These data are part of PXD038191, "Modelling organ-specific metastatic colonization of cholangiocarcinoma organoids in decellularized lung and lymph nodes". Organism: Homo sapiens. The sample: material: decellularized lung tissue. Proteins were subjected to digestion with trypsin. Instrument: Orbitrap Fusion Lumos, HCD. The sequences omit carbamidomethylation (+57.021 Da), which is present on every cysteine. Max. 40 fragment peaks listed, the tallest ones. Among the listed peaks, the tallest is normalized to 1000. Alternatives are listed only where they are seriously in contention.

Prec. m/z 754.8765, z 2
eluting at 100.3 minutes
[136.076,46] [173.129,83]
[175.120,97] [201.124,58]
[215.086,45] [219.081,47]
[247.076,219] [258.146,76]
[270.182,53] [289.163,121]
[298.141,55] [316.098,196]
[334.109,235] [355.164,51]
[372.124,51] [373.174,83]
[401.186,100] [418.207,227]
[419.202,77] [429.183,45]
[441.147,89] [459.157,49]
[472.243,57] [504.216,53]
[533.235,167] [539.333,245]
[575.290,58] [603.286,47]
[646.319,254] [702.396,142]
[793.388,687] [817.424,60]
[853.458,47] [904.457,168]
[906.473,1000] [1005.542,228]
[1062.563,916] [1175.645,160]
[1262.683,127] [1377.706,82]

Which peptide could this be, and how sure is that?
MN(+0.98)SLGVLFLDENR
Probability correct: 0.98

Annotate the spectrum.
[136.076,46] [unassigned] [173.129,83] [internal-SL-28]
[175.120,97] [y1] [201.124,58] [internal-SL]
[215.086,45] [unassigned] [219.081,47] [a2]
[247.076,219] [b2] [258.146,76] [internal-SLG]
[270.182,53] [internal-LGV] [289.163,121] [y2]
[298.141,55] [unassigned] [316.098,196] [b3-18]
[334.109,235] [b3] [355.164,51] [unassigned]
[372.124,51] [unassigned] [373.174,83] [internal-N(+0.98)SLG]
[401.186,100] [unassigned] [418.207,227] [y3]
[419.202,77] [unassigned] [429.183,45] [b4-18]
[441.147,89] [unassigned] [459.157,49] [unassigned]
[472.243,57] [unassigned] [504.216,53] [b5]
[533.235,167] [y4] [539.333,245] [unassigned]
[575.290,58] [a6] [603.286,47] [b6]
[646.319,254] [y5] [702.396,142] [unassigned]
[793.388,687] [y6] [817.424,60] [unassigned]
[853.458,47] [unassigned] [904.457,168] [unassigned]
[906.473,1000] [y7] [1005.542,228] [y8]
[1062.563,916] [y9] [1175.645,160] [y10]
[1262.683,127] [y11] [1377.706,82] [y12]